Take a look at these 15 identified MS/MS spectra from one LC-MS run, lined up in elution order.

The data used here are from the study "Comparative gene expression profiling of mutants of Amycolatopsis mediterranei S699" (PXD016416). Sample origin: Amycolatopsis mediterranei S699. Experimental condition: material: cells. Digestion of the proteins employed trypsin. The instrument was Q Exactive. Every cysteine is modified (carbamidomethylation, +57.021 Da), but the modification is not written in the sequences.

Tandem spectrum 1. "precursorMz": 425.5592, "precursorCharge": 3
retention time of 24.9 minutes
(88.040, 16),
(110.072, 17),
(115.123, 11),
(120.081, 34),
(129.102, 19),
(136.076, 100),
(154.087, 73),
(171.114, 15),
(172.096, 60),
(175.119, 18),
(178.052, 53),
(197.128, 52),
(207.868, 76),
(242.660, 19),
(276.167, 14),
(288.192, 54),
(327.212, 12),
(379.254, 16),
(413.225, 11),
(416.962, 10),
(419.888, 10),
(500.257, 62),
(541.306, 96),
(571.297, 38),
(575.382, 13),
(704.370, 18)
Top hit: RVAVDYASHTR, probability 99%
Error: +2.4 ppm | Bonds covered: 7 of 10 | Observed mass: 1273.656 Da | Order not shown by the fragments: R1-A3, V4-D5
Assignments: 88.040 (D immonium), 110.072 (H immonium), 120.081 (b2-NH3++), 136.076 (Y immonium), 171.114 (internal VA), 175.119 (y1), 276.167 (y2), 327.212 (b3), 413.225 (y3), 419.888 (parent-NH3+++), 500.257 (y4), 541.306 (b5), 571.297 (y5), 704.370 (b6)

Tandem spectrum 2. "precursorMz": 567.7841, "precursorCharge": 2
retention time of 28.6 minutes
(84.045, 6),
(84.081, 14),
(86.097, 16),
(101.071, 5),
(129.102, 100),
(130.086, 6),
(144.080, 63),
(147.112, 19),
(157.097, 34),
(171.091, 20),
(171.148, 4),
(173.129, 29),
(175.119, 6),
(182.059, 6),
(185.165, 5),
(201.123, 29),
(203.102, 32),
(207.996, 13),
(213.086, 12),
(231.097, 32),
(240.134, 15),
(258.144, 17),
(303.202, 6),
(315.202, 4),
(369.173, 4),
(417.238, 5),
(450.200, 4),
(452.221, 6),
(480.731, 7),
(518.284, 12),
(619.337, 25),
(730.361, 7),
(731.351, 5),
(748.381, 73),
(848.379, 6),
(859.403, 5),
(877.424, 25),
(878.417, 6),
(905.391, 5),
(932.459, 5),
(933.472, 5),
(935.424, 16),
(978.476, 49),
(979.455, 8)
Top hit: GVTEETTNGVK, probability 99%
Error: -2.5 ppm | Bonds covered: 6 of 10 | Source protein: Adenosylhomocysteinase (ahcY, A0A9R0UAE2) | Observed mass: 1133.554 Da | Order not shown by the fragments: G1-V2, T6-N8, G9-V10
Assignments: 84.045 (E-H2O immonium), 84.081 (K-NH3 immonium), 129.102 (a2), 130.086 (y1-NH3), 147.112 (y1), 157.097 (b2), 173.129 (internal VT-CO), 201.123 (internal VT), 203.102 (internal TT), 213.086 (internal TE-H2O), 231.097 (internal TE), 240.134 (b3-H2O), 258.144 (b3), 303.202 (y3), 369.173 (b4-H2O), 480.731 (y9-H2O++), 619.337 (y6), 731.351 (y7-NH3), 748.381 (y7), 877.424 (y8), 978.476 (y9)

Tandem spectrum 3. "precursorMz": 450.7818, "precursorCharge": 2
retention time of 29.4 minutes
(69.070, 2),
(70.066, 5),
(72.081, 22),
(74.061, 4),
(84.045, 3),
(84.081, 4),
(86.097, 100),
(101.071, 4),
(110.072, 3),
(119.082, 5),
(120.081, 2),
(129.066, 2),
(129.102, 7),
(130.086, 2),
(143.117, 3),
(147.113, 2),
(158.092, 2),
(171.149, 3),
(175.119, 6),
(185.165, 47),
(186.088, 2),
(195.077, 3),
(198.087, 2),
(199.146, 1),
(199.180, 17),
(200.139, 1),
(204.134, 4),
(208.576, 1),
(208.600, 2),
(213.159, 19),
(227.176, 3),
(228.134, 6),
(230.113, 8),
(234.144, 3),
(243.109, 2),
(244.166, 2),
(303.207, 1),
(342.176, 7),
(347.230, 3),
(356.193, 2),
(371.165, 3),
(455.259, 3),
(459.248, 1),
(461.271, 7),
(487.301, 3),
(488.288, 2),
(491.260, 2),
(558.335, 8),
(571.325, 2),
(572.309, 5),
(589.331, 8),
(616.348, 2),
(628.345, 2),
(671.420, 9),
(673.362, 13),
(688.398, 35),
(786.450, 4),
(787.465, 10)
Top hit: IVVQNLSK, probability 99%
Error: +5.6 ppm | Bonds covered: 7 of 7 | Source protein: ABC transport system ATP-binding protein (RAM_40830, A0A9R0UDB1) | Observed mass: 899.549 Da | Order not shown by the fragments: none
Assignments: 72.081 (V immonium), 84.045 (Q-NH3 immonium), 84.081 (K-NH3 immonium), 86.097 (L/I immonium), 101.071 (Q immonium), 129.102 (y1-H2O), 130.086 (y1-NH3), 147.113 (y1), 171.149 (internal VV-CO), 185.165 (a2), 199.146 (internal VV), 200.139 (internal VQ-CO), 213.159 (b2), 228.134 (internal VQ), 234.144 (y2), 243.109 (internal QN), 342.176 (internal VQN), 347.230 (y3), 356.193 (internal QNL), 455.259 (internal VQNL), 461.271 (y4), 571.325 (y5-H2O), 572.309 (y5-NH3), 589.331 (y5), 688.398 (y6), 787.465 (y7)

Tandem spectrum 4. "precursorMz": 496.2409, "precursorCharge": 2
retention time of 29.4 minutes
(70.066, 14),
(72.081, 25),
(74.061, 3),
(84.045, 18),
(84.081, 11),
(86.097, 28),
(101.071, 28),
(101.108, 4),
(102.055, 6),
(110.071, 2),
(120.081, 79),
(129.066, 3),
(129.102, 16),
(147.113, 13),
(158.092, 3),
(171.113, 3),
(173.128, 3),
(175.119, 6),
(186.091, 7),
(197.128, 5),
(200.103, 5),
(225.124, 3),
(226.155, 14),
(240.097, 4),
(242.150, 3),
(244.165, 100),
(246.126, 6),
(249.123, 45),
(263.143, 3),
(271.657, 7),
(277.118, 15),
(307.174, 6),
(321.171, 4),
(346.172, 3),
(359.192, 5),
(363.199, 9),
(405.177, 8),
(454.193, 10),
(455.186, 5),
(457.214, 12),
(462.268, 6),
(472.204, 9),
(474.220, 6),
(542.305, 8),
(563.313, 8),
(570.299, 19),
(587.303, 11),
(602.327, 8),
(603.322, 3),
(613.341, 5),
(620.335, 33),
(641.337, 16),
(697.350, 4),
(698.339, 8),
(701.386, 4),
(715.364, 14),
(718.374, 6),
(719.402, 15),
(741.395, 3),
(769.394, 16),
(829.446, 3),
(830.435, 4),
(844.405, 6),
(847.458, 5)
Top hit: FEQLDDPK, probability 99%
Error: +1.4 ppm | Bonds covered: 7 of 7 | Source protein: Threonine dehydrogenase and related Zn-dependent dehydrogenase (RAM_18960, A0A9R0NX71) | Observed mass: 990.467 Da | Order not shown by the fragments: none
Assignments: 70.066 (P immonium), 84.045 (E-H2O immonium), 84.081 (K-NH3 immonium), 86.097 (L/I immonium), 101.071 (Q immonium), 101.108 (K immonium), 102.055 (E immonium), 120.081 (F immonium), 129.102 (y1-H2O), 147.113 (y1), 226.155 (y2-H2O), 242.150 (internal QL), 244.165 (y2), 249.123 (a2), 277.118 (b2), 359.192 (y3), 405.177 (b3), 472.204 (internal QLDD), 474.220 (y4), 587.303 (y5), 697.350 (y6-H2O), 698.339 (y6-NH3), 715.364 (y6), 844.405 (y7)
Looks chimeric with: GRENIAQVGTVTSR, 3+, precursor 496.60. Ions: 175.119 (y1), 363.199 (y3), 457.214 (b4), 462.268 (y4), 563.313 (y5), 570.299 (b5), 620.335 (y6), 641.337 (b6), 719.402 (y7), 769.394 (b7), 847.458 (y8)

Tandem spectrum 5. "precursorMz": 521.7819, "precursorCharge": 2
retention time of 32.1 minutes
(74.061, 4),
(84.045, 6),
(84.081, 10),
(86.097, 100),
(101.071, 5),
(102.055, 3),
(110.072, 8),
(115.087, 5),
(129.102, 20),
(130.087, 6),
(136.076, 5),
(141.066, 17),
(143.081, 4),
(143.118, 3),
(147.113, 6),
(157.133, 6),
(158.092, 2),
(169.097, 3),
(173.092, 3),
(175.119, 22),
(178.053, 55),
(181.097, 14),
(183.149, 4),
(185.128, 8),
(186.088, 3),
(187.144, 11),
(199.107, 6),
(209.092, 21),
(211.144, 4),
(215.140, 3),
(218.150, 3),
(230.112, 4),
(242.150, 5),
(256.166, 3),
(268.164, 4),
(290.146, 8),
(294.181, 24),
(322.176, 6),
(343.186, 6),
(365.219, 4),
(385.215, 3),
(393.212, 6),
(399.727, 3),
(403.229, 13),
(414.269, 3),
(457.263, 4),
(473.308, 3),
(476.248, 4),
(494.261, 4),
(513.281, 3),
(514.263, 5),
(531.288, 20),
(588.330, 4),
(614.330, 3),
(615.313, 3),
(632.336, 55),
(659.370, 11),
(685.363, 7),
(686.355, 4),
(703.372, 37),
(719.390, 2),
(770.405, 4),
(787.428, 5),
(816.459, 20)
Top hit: EPLATQLDR, probability 99%
Error: +3.6 ppm | Bonds covered: 8 of 8 | Source protein: Oxidoreductase (RAM_01050, A0A9R0NQD7) | Observed mass: 1041.549 Da | Order not shown by the fragments: none
Assignments: 74.061 (T immonium), 84.045 (E-H2O immonium), 86.097 (L/I immonium), 101.071 (Q immonium), 102.055 (a1), 157.133 (internal LA-CO), 158.092 (y1-NH3), 173.092 (internal AT), 175.119 (y1), 183.149 (internal PL-CO), 185.128 (internal LA), 199.107 (a2), 209.092 (b2-H2O), 211.144 (internal PL), 230.112 (internal TQ), 242.150 (internal QL), 290.146 (y2), 322.176 (b3-H2O), 343.186 (y6-H2O++), 385.215 (y3-H2O), 393.212 (b4-H2O), 399.727 (y7-H2O++), 403.229 (y3), 457.263 (y8++), 494.261 (b5-H2O), 513.281 (y4-H2O), 514.263 (y4-NH3), 531.288 (y4), 614.330 (y5-H2O), 615.313 (y5-NH3), 632.336 (y5), 685.363 (y6-H2O), 703.372 (y6), 816.459 (y7)
Looks chimeric with: AALQADAALAK, 2+, precursor 521.80. Ions: 143.081 (b2), 147.113 (y1), 218.150 (y2), 256.166 (b3), 473.308 (y5), 588.330 (y6), 659.370 (y7), 787.428 (y8)

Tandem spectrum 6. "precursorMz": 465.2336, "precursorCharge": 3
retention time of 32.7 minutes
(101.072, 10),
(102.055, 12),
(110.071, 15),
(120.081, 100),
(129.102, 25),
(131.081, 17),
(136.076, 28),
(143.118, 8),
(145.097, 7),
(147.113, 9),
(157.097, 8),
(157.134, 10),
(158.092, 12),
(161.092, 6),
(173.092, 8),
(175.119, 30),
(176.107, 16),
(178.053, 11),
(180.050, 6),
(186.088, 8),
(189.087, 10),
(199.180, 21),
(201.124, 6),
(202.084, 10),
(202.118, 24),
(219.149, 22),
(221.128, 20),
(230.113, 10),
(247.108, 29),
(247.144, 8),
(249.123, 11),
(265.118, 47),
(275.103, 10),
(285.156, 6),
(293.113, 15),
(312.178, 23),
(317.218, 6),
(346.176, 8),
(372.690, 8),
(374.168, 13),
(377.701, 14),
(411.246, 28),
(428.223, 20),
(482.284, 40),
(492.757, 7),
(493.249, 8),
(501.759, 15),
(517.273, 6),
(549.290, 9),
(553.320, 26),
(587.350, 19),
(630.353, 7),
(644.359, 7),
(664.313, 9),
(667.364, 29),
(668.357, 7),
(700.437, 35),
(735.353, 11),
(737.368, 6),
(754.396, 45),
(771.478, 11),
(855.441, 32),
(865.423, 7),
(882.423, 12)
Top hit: EYVFTSNAAVHR, probability 99%
Error: +0.3 ppm | Bonds covered: 10 of 11 | Source protein: Cysteine desulfurase (RAM_14395, A0A9R0NVE9) | Observed mass: 1392.679 Da | Order not shown by the fragments: E1-Y2
Assignments: 102.055 (a1), 110.071 (H immonium), 120.081 (F immonium), 136.076 (Y immonium), 158.092 (y1-NH3), 161.092 (internal TS-CO), 175.119 (y1), 186.088 (internal NA), 189.087 (internal TS), 202.084 (internal SN), 219.149 (internal VF-CO), 221.128 (internal FT-CO), 247.144 (internal VF), 249.123 (internal FT), 265.118 (a2), 275.103 (b2-H2O), 293.113 (b2), 312.178 (y2), 374.168 (b3-H2O), 377.701 (y7++), 411.246 (y3), 428.223 (y8++), 482.284 (y4), 492.757 (y9-H2O++), 493.249 (y9-NH3++), 501.759 (y9++), 553.320 (y5), 667.364 (y6), 737.368 (y7-NH3), 754.396 (y7), 855.441 (y8)
Looks chimeric with: ILQGVFADGAHHK, 3+, precursor 464.92. Ions: 147.113 (y1), 549.290 (y5), 664.313 (y6), 735.353 (y7), 882.423 (y8)

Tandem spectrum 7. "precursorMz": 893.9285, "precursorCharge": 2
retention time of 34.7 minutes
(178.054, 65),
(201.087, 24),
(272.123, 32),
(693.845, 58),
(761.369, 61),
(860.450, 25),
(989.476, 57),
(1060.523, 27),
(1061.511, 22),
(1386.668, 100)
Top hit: AEAEPTQAEVTDAAEVR, probability 90%
Error: +2.4 ppm | Bonds covered: 7 of 16 | Source protein: DUF3027 domain-containing protein (RAM_43555, A0A9R0P6D2) | Observed mass: 1785.842 Da | Order not shown by the fragments: A1-E2, P5-Q7, T11-R17
Assignments: 201.087 (b2), 272.123 (b3), 693.845 (y13++), 761.369 (y7), 860.450 (y8), 989.476 (y9), 1060.523 (y10), 1386.668 (y13)

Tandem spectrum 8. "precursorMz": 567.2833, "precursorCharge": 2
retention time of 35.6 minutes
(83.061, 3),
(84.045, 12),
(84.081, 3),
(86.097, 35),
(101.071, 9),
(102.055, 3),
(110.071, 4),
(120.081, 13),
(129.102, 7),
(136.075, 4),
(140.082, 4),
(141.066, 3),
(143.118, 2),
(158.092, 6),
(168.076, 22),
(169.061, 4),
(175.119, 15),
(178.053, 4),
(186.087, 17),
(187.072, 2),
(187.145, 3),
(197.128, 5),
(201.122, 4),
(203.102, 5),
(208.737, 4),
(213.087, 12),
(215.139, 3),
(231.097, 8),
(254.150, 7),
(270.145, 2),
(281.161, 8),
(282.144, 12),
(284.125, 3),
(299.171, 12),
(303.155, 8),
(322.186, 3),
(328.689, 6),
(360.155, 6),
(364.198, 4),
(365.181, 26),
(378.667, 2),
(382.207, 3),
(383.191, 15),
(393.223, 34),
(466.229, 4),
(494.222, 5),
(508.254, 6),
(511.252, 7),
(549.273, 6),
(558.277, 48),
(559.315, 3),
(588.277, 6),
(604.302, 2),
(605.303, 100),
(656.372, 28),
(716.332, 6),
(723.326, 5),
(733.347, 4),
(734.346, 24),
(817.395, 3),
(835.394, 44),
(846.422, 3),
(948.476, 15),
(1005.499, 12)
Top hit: QGLTEPDAFR, probability 99%
Error: +0.7 ppm | Bonds covered: 9 of 9 | Source protein: Transcriptional regulatory protein PdtaR (RAM_31510, A0A9R0P1X4) | Observed mass: 1132.552 Da | Order not shown by the fragments: none
Assignments: 84.045 (E-H2O immonium), 86.097 (L/I immonium), 101.071 (a1), 102.055 (E immonium), 120.081 (F immonium), 158.092 (a2), 168.076 (b2-H2O), 169.061 (b2-NH3), 175.119 (y1), 186.087 (b2), 187.072 (internal DA), 187.145 (internal LT-CO), 197.128 (internal LT-H2O), 203.102 (internal TE-CO), 213.087 (internal PD), 215.139 (internal LT), 231.097 (internal TE), 281.161 (b3-H2O), 282.144 (b3-NH3), 284.125 (internal PDA), 299.171 (b3), 303.155 (y5++), 322.186 (y2), 382.207 (b4-H2O), 383.191 (b4-NH3), 393.223 (y3), 466.229 (y8-NH3++), 508.254 (y4), 511.252 (b5-H2O), 558.277 (parent-H2O++), 588.277 (y5-NH3), 605.303 (y5), 716.332 (y6-H2O), 723.326 (b7-H2O), 734.346 (y6), 835.394 (y7), 948.476 (y8), 1005.499 (y9)

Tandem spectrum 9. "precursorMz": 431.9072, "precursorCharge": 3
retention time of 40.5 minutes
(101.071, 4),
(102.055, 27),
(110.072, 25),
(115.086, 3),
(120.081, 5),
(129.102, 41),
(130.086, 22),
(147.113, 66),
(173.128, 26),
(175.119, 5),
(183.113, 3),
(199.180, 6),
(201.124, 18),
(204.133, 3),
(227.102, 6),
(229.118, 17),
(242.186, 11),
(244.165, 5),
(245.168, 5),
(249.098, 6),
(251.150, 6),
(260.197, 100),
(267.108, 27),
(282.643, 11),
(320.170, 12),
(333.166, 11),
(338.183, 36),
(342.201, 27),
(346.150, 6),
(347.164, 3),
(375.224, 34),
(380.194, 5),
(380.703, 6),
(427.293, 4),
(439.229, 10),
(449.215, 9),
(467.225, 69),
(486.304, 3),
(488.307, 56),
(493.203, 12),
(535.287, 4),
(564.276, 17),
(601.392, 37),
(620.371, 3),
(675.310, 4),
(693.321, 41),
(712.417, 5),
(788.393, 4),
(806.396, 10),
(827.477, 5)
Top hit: SLHEPELLDIK, probability 99%
Error: +1.7 ppm | Bonds covered: 9 of 10 | Source protein: DUF2017 domain-containing protein (RAM_39645, A0A9R0P4W8) | Observed mass: 1292.700 Da | Order not shown by the fragments: S1-L2
Assignments: 102.055 (E immonium), 110.072 (H immonium), 129.102 (y1-H2O), 130.086 (y1-NH3), 147.113 (y1), 173.128 (a2), 183.113 (b2-H2O), 201.124 (b2), 227.102 (internal EP), 229.118 (internal LD), 242.186 (y2-H2O), 249.098 (internal HE-H2O), 251.150 (internal LH), 260.197 (y2), 267.108 (internal HE), 282.643 (b5++), 320.170 (b3-H2O), 338.183 (b3), 342.201 (internal LLD), 347.164 (b6++), 375.224 (y3), 380.194 (internal LHE), 439.229 (a4), 449.215 (b4-H2O), 467.225 (b4), 488.307 (y4), 493.203 (internal HEPE), 564.276 (b5), 601.392 (y5), 675.310 (b6-H2O), 693.321 (b6), 712.417 (y6-H2O), 788.393 (b7-H2O)

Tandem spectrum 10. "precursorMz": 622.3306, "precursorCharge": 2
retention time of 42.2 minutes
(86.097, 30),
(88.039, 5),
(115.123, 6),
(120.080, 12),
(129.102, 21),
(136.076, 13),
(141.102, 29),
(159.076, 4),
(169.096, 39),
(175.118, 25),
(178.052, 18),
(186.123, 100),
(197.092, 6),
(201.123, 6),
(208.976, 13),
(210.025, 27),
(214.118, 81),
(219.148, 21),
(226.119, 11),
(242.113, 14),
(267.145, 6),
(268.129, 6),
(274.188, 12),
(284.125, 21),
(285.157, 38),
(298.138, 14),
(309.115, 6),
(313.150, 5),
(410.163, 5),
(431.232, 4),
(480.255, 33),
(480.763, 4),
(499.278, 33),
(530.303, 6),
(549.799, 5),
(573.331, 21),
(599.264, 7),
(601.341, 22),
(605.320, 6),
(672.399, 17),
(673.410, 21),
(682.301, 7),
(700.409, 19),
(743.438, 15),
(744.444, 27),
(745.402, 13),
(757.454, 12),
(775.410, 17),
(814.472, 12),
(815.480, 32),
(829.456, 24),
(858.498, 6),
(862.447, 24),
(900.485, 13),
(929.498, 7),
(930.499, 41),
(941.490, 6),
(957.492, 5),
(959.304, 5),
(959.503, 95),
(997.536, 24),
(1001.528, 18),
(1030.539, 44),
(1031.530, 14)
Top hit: NVAPSGLEDTIK, probability 90%
Error: +0.9 ppm | Bonds covered: 5 of 11 | Source protein: Acyl-CoA synthetase (RAM_12435, A0A9R0NUQ5) | Observed mass: 1242.647 Da | Order not shown by the fragments: N1-V2, G6-L7, E8-K12
Assignments: 86.097 (L/I immonium), 88.039 (D immonium), 129.102 (y1-H2O), 186.123 (a2), 197.092 (b2-NH3), 214.118 (b2), 267.145 (b3-H2O), 268.129 (b3-NH3), 285.157 (b3), 480.255 (y9++), 599.264 (internal PSGLED), 605.320 (y5), 775.410 (y7), 862.447 (y8), 941.490 (y9-H2O), 959.503 (y9), 1030.539 (y10)
Looks chimeric with: SGPADAAVGIEVR, 2+, precursor 621.33. Ions: 175.118 (y1), 242.113 (b3), 274.188 (y2), 313.150 (b4), 573.331 (y5), 672.399 (y6), 743.438 (y7), 814.472 (y8), 929.498 (y9)

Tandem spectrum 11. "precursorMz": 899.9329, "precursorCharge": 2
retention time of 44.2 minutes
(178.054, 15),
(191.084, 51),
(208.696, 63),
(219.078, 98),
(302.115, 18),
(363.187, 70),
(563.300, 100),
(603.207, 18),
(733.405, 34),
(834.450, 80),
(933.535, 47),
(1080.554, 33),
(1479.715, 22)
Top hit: M(ox)ATANDVM(ox)VTGISISEK, probability 99%
Error: +1.3 ppm | Bonds covered: 7 of 16 | Source protein: 27-O-demethylrifamycin SV methyltransferase (RAM_03320, G0FUS0) | Observed mass: 1797.851 Da | Order not shown by the fragments: M1-A2, A4-V7, M8-V9, G11-I12, S13-I14, S15-K17
Assignments: 191.084 (a2), 219.078 (b2), 302.115 (b3-H2O), 363.187 (y3), 563.300 (y5), 603.207 (b6-NH3), 733.405 (y7), 834.450 (y8), 1080.554 (y10), 1479.715 (y14)

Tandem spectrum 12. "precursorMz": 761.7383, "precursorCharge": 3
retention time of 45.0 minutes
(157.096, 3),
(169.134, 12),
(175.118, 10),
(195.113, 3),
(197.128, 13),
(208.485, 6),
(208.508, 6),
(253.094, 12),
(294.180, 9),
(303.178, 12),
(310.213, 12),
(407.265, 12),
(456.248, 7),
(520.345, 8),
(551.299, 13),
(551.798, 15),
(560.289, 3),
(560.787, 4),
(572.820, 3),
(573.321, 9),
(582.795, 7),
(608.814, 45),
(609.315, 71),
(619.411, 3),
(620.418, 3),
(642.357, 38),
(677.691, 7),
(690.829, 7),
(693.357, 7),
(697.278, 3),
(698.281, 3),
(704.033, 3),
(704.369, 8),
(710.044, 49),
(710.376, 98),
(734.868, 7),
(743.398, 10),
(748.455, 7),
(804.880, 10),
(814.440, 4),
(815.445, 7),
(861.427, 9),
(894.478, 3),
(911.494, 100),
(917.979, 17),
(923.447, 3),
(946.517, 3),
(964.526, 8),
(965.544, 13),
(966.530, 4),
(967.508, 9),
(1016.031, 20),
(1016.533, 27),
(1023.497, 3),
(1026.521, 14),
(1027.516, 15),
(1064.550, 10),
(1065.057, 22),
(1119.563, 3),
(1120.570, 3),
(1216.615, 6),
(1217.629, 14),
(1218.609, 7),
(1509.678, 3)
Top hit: GVPPVLIVESEHDPATPIEGAR, probability 90%
Error: +1.1 ppm | Bonds covered: 8 of 21 | Source protein: Peptidase (RAM_47415, A0A9R0P7U6) | Observed mass: 2282.193 Da | Order not shown by the fragments: G1-V2, P3-H12, P17-E19, G20-A21
Assignments: 157.096 (b2), 175.118 (y1), 294.180 (internal VPP), 303.178 (y3), 310.213 (internal PVL), 407.265 (internal PPVL), 456.248 (y9++), 520.345 (internal PPVLI), 642.357 (y6), 743.398 (y7), 814.440 (y8), 894.478 (y9-NH3), 911.494 (y9), 1026.521 (y10), 1027.516 (y10 M+1)

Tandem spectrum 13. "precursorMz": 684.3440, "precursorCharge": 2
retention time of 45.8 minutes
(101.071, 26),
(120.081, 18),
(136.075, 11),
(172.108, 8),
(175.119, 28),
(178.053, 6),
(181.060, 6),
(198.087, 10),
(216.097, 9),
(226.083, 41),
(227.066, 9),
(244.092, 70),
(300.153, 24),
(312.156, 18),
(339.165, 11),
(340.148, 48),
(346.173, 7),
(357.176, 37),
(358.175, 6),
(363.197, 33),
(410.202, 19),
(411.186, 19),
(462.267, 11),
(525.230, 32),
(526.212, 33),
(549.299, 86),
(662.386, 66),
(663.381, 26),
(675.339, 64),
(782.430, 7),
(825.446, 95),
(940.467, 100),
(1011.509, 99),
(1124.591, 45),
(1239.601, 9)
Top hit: QDLADYLSVSTR, probability 99%
Error: +0.4 ppm | Bonds covered: 9 of 11 | Source protein: Histidinol-phosphate aminotransferase (hisC, A0A9R0U7L1) | Observed mass: 1366.673 Da | Order not shown by the fragments: Q1-D2, S10-T11
Assignments: 101.071 (a1), 136.075 (Y immonium), 175.119 (y1), 216.097 (a2), 226.083 (b2-H2O), 227.066 (b2-NH3), 244.092 (b2), 300.153 (internal DLA), 339.165 (b3-H2O), 340.148 (b3-NH3), 346.173 (y3-NH3), 357.176 (b3), 363.197 (y3), 410.202 (b4-H2O), 411.186 (b4-NH3), 462.267 (y4), 525.230 (b5-H2O), 526.212 (b5-NH3), 549.299 (y5), 662.386 (y6), 675.339 (parent-H2O++), 825.446 (y7), 940.467 (y8), 1011.509 (y9), 1124.591 (y10)

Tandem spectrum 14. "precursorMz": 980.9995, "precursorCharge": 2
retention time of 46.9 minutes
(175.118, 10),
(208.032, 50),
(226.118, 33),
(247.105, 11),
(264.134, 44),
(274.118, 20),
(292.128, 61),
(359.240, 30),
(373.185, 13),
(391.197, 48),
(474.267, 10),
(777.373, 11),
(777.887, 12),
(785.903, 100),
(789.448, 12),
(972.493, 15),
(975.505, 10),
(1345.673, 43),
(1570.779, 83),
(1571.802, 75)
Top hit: QYVPQGGQQWTTLDALR, probability 90%
Error: +2.1 ppm | Bonds covered: 7 of 16 | Source protein: Beta-lactamase-like protein (RAM_41580, A0A9R0UDG3) | Observed mass: 1959.984 Da | Order not shown by the fragments: Q1-Y2, P4-Q5, G6-W10, T11-L13, A15-L16
Assignments: 175.118 (y1), 226.118 (internal PQ), 264.134 (a2), 274.118 (b2-H2O), 292.128 (b2), 359.240 (y3), 373.185 (b3-H2O), 391.197 (b3), 474.267 (y4), 785.903 (y14++), 789.448 (y7), 972.493 (parent-NH3++), 1345.673 (y12), 1570.779 (y14)

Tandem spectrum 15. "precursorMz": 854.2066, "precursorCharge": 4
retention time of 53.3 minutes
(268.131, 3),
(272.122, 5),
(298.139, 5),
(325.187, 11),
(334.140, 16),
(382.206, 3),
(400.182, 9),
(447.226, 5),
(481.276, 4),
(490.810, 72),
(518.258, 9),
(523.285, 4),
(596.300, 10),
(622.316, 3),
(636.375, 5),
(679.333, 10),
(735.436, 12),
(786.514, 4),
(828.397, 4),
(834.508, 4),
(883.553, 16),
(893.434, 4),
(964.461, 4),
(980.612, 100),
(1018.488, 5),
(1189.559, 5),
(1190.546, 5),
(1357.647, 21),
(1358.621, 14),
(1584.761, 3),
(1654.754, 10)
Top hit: ADFLAEAEGREPAPEAPVQGVDALPPGSALLVVK, probability 90%
Error: +2.8 ppm | Bonds covered: 10 of 33 | Source protein: FHA domain-containing protein (RAM_25405, A0A9R0UA78) | Observed mass: 3412.797 Da | Order not shown by the fragments: A1-F3, E6-E11, P12-A13, P14-A16, P17-G20, V21-L24, G27-K34
Assignments: 272.122 (internal AEA), 298.139 (internal EPA), 325.187 (internal PVQ), 334.140 (b3), 382.206 (internal PVQG), 400.182 (internal QGVD), 447.226 (b4), 481.276 (internal PVQGV), 490.810 (y10++), 518.258 (b5), 523.285 (internal PPGSAL), 596.300 (internal PVQGVD), 622.316 (internal PEAPVQ), 679.333 (b13++), 786.514 (y8), 883.553 (y9), 980.612 (y10), 1018.488 (b20++), 1189.559 (b11), 1357.647 (b13), 1654.754 (b16)